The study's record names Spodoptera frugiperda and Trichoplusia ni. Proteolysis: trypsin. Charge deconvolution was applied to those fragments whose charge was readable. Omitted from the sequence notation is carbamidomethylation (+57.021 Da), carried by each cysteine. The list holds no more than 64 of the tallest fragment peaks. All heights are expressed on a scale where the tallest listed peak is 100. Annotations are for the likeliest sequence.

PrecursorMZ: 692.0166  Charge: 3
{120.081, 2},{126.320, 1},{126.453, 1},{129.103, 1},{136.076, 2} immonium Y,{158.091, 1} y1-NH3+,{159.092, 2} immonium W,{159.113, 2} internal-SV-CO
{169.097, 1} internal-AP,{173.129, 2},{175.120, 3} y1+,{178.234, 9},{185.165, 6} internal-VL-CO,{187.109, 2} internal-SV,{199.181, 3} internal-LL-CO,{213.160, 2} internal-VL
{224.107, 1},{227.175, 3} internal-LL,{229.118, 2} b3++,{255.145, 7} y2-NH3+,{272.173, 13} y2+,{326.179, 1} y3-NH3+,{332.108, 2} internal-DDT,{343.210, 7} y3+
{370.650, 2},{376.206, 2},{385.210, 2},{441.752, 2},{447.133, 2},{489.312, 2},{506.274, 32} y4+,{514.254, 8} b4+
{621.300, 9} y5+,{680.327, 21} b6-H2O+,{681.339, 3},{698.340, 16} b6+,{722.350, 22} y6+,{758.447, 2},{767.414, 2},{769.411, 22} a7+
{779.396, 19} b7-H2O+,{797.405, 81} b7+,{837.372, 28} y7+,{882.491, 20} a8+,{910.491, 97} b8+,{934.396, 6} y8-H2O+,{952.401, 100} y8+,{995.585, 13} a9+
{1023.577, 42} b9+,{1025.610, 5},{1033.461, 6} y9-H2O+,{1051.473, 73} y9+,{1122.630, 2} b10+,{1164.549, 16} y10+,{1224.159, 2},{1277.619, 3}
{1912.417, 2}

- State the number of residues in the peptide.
  The peptide is 18 residues long.

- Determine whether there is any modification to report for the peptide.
  Modifications to report: none.

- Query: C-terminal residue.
  R (arginine).

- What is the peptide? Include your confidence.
  RNWGPSVLLVDDTDYAPR
Match confidence: 99%

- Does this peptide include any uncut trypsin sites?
  The sequence shows 1: after R1.

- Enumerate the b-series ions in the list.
  b3, b4, b6, b7, b8, b9 and b10.